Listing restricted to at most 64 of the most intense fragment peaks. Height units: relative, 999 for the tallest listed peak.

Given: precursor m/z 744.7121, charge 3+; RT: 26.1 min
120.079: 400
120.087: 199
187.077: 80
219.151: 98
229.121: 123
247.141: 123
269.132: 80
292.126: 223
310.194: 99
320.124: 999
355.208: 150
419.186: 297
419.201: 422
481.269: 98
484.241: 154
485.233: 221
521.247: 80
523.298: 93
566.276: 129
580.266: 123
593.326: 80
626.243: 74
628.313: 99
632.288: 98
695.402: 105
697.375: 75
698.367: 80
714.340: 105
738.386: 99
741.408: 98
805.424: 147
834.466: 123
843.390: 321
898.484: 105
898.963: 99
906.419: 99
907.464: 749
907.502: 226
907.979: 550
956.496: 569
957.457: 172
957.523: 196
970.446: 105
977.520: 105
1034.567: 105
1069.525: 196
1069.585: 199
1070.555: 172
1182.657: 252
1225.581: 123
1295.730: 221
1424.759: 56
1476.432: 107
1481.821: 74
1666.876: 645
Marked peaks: 355.208 y3+ +HAK, 714.340 y6+ +TEE, 843.390 y7+ +E, 1182.657 y10+ +LLI, 1295.730 y11+ +L, 805.424 y15++, 1666.876 y16+ +G, 907.464 y17++ +F, 320.124 b3+ +DGF, 419.186 b4+ +V, 898.963 y17-NH3++, 292.126 a3+, 120.079 Imm-F
Possible identities:
1. DGFVFGEGGALLLIETEEHAK [90%]
PTMs: none; Share of listed intensity explained: 43%; Bond coverage: 9 of 20; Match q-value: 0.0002

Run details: Sample details: organism: Mycobacterium bovis BCG; medium: Sauton medium; extract: SDS-PAGE gel band, in-gel trypsin digest. Protease for the digest: trypsin. Spectra from TripleTOF 5600.